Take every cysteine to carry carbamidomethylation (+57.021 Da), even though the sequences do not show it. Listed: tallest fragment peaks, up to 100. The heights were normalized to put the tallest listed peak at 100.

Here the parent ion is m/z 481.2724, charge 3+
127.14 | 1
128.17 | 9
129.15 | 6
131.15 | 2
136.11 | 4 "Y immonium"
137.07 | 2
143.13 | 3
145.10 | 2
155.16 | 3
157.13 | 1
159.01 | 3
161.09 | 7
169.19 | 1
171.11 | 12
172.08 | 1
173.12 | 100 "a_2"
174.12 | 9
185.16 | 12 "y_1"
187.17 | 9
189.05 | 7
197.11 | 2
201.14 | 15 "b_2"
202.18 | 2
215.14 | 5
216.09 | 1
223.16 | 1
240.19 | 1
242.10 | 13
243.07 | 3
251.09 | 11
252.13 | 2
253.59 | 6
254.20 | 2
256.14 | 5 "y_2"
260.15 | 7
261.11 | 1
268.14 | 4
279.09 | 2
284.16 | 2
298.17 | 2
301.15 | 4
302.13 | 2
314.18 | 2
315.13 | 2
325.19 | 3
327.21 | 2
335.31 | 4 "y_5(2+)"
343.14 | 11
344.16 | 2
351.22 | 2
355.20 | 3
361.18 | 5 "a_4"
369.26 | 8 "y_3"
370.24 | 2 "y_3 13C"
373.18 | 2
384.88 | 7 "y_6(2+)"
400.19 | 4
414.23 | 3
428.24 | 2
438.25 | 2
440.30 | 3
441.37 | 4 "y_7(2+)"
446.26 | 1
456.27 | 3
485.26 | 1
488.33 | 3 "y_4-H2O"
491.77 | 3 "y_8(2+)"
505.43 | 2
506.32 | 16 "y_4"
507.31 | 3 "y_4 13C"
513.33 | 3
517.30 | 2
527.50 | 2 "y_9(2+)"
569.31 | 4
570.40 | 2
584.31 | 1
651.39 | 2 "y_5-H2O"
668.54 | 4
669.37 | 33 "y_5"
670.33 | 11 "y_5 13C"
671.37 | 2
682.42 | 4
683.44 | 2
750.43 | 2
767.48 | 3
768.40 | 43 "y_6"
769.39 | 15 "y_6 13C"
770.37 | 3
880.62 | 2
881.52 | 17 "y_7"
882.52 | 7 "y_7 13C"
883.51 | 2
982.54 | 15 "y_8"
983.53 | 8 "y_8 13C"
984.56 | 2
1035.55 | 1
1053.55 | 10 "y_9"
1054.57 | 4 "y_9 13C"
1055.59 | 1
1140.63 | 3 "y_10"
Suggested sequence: TVTSATIVYHLAR[+10.0083]
Confidence in the match: near certain
Elemental formula: C58[13C]6H106N14[15N]4O19
Matched intensity: 60%
From protein: Regulator of nonsense transcripts 1 (UPF1, Q92900)
Residues: 510-522
Measured neutral mass: 1440.795 Da
Order not shown by the fragments: T1-V2

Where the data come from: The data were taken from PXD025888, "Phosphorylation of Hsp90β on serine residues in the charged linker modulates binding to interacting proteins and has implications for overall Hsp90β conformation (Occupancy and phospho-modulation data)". Sample: Homo sapiens. MS/MS acquired on Orbitrap Fusion. The fragment scans are low resolution (about ±0.5 m/z).